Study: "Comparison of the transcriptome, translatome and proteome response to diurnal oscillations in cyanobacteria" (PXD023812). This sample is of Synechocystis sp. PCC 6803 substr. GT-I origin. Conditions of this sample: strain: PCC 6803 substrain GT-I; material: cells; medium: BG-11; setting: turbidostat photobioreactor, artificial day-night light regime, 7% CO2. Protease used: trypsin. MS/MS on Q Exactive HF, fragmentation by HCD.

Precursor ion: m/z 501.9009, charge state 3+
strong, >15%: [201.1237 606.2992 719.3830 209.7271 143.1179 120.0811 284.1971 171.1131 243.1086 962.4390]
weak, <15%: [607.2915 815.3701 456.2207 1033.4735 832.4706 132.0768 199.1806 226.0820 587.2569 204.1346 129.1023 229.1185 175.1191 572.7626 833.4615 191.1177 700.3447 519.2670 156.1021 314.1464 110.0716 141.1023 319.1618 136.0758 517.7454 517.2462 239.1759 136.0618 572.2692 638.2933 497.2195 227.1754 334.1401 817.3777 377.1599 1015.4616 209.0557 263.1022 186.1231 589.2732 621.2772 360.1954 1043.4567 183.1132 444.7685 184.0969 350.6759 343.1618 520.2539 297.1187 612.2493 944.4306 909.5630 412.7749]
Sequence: DINQAFDLMHDGK (0.99)
Elemental formula: C64H98N18O22S; Monoisotopic mass: 1502.6824 Da; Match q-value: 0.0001; Protein's organism: Synechocystis sp.; Residues whose order the peaks leave open: D1-I2, G12-K13
Peak annotations:
110.0716 H immonium
120.0811 F immonium
129.1023 y1-H2O+
186.1231 y2-H2O+
201.1237 a2+
204.1346 y2+
229.1185 b2+
243.1086 int. NQ
263.1022 int. FD
314.1464 int. NQA
319.1618 y3+
334.1401 int. AFD
343.1618 b3+
350.6759 y6++
456.2207 y4+
497.2195 int. DLMH
517.2462 y9++
517.7454 y9++ isotope
572.2692 y10-H2O++
572.7626 y10-NH3++
587.2569 y5+
638.2933 y11++
700.3447 y6+
815.3701 y7+
944.4306 y8-H2O+
962.4390 y8+
1015.4616 y9-H2O+
1033.4735 y9+